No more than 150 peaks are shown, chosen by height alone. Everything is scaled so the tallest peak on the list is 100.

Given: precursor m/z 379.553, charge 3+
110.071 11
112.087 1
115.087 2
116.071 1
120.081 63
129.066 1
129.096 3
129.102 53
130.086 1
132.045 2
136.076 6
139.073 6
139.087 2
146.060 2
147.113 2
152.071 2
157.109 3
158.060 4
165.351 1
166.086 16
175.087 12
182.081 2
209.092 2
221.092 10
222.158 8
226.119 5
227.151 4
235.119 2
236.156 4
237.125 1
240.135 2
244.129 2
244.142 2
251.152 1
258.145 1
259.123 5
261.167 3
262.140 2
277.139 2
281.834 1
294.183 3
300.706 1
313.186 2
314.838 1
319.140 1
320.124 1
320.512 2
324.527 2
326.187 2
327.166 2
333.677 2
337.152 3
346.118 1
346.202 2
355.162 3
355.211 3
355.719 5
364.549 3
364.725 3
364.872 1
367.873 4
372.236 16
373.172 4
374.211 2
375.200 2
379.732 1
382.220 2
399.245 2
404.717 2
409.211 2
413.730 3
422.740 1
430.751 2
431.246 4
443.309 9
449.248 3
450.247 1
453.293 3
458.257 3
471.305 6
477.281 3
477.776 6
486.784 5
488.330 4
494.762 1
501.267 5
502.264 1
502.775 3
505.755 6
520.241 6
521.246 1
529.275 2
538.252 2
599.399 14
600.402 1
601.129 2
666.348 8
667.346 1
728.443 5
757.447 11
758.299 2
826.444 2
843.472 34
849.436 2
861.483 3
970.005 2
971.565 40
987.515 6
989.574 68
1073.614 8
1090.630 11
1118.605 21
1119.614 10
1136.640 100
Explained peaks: Imm-R-NH3 at 112.087; Imm-F at 120.081; y1 at 166.086; b4-H2O++ at 227.151; b4++ at 236.156; b2 at 244.142; y2 at 294.183; y5++ at 333.677; internal KED-H2O at 355.162; b3-NH3 at 355.211; b6-H2O++ at 355.719; b6++ at 364.725; b3 at 372.236; internal KED at 373.172; y6-H2O++ at 374.211; y3 at 409.211; b7-NH3++ at 413.730; a4 at 443.309; b4-H2O at 453.293; b4 at 471.305; b8-H2O++ at 477.281; b8-NH3++ at 477.776; internal KEDK at 501.267; y4-H2O at 520.241; y4-H2O isotope at 521.246; y4 at 538.252; b5 at 599.399; b5 isotope at 600.402; y5 at 666.348; y5 isotope at 667.346; b6 at 728.443; b7-NH3 at 826.444; b7 at 843.472; b8 at 971.565; parent at 1136.640
Peptide candidates:
1) RSKVKEDKF [secure]
Backbone bonds with an ion: 7 of 8; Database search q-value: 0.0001; Protein: Serine/threonine-protein kinase PRP4 homolog (PRP4K, Q13523); Organism: Homo sapiens; Order taken from the database: R1-S2

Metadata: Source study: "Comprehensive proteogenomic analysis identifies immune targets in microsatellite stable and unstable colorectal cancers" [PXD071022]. organism=Homo sapiens. Recorded for this sample: material: primary tumor tissue (colon); clinical group: colorectal adenocarcinoma; extract: HLA class I peptides (W6/32 immunoprecipitation). The samples were not digested with a protease. The mass spectrometer used for acquisition was Orbitrap Ascend.